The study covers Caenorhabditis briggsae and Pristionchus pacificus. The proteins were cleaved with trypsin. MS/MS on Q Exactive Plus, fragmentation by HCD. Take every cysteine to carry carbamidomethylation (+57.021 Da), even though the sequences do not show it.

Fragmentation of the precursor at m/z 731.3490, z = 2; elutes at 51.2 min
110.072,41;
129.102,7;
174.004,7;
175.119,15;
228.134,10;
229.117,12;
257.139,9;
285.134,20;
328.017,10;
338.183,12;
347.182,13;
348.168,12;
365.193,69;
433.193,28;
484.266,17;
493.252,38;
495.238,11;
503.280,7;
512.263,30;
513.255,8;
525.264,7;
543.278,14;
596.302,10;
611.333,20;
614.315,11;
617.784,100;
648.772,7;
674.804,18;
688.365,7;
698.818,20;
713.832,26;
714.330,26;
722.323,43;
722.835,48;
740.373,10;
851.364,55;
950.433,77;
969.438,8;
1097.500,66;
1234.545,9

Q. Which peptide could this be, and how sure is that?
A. LNHFVEGGDFGNR (confidence 99%)

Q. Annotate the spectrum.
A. 110.07 [Imm-H]; 175.12 [y1]; 228.13 [b2]; 229.12 [int VE]; 257.14 [int HF-CO]; 285.13 [int HF]; 347.18 [b3-H2O]; 348.17 [b3-NH3]; 365.19 [b3]; 484.27 [a4]; 493.25 [y4]; 495.24 [b4-NH3]; 512.26 [b4]; 611.33 [b5]; 617.78 [y11^2]; 674.80 [y12^2]; 722.32 [y7]; 722.84 [parent-NH3^2]; 740.37 [b6]; 851.36 [y8]; 950.43 [y9]; 969.44 [b9]; 1097.50 [y10]

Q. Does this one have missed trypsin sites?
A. No, none.

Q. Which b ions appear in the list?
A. b2, b3, b4, b5, b6 and b9.

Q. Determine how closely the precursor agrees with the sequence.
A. From the calculated m/z, 731.3471, an error of +2.6 ppm follows.